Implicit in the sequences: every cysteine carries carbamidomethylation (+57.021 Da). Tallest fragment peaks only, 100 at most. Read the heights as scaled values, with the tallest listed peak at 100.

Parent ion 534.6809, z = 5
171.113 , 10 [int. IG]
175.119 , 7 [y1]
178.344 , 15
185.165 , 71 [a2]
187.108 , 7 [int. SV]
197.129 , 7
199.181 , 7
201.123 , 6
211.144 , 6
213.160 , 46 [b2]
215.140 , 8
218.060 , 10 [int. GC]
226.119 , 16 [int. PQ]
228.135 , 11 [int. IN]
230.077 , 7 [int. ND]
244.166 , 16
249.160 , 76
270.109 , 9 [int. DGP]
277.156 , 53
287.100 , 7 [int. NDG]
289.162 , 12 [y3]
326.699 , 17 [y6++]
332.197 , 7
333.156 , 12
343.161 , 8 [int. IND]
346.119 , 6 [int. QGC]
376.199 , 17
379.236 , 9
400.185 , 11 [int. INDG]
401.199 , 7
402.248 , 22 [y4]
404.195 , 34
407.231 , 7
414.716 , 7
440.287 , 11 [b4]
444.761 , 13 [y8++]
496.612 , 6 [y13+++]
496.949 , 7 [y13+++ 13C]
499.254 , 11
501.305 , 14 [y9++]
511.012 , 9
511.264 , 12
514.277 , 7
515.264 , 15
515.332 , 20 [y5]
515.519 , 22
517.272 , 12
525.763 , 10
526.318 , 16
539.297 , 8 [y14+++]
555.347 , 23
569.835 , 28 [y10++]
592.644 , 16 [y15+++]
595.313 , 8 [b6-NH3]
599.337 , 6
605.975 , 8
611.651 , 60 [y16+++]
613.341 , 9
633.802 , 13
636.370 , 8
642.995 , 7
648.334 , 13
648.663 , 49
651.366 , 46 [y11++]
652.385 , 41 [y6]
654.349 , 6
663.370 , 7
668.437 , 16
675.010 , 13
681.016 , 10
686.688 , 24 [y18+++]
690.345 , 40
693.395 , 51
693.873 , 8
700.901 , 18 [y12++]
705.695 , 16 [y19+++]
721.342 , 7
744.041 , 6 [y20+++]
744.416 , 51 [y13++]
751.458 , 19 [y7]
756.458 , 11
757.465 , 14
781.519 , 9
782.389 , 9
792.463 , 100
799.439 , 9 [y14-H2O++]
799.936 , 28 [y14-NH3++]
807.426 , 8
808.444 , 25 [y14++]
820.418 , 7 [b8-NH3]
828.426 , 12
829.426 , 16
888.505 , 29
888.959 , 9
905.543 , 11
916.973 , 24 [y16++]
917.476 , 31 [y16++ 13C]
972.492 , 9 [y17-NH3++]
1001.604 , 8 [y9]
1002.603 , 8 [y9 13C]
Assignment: IVINDGPQGCQSVYHIHVHLIGGR
Match confidence: 0.99
Close rivals: n/a
Modified residues: only the fixed ones | Precursor mass error: +0.9 ppm | Explained intensity: 47% | Backbone bonds with an ion: 19 of 23 | Source protein: Adenylylsulfatase HINT1 (HINT1, Q8GUN2) | Protein positions: 117-140 | Species: Arabidopsis thaliana | Measured neutral mass: 2668.368 Da | Stretches of unproven order: I1-V2, I3-N4, P7-Q8

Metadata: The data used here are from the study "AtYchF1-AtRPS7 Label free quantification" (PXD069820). This sample is of Arabidopsis thaliana origin. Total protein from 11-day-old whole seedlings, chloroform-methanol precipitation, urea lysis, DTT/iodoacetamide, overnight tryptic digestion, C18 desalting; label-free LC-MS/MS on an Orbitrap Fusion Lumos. Sample details: material: whole seedlings; time: 11 days old. For digestion, trypsin was used. Setup: Orbitrap Fusion Lumos, HCD.